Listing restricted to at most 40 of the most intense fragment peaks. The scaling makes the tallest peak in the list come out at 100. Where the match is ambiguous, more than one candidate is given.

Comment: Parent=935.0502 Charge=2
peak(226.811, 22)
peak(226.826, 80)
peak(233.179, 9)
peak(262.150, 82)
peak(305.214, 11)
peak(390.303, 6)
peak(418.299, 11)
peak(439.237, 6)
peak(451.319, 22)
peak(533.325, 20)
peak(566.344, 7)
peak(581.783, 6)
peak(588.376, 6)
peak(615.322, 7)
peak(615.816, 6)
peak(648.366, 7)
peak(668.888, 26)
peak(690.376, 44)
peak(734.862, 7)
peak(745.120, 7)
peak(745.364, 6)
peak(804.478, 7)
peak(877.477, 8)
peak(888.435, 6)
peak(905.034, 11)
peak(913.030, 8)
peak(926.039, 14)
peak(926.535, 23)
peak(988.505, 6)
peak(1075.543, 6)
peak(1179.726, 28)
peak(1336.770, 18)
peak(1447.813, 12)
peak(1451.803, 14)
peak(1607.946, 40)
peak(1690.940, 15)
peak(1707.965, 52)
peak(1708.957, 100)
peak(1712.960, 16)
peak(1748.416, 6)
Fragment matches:
262.15 → y(2)
690.38 → y(6)
1336.77 → y(9)
668.89 → y(9)++
1451.80 → y(10)
418.30 → b(1)
533.33 → b(2)
1179.73 → b(5)
1607.95 → b(9)
804.48 → b(9)++
390.30 → a(1)
926.04 → parent-H2O++
926.54 → parent-NH3++
305.21 → tag ion
Peptide: (+304.21)-LDVK(+304.21)DIVTDSR (0.90)
Modified residues: a TMTpro tag on the N-terminus and a TMTpro tag on K4 | Chemical formula: C69[13C]14H143N17[15N]4O26 | Theoretical neutral mass: 1868.0864 Da | Precursor error: -0.3 ppm | Explained intensity: 44% | Backbone bonds with an ion: 4 of 10 | Precursor neutral mass: 1868.086 Da | Order not fixed by the main ion series: V3-D5, I6-D9, S10-R11

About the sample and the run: Digestion protease: trypsin. Run on Orbitrap Fusion Lumos.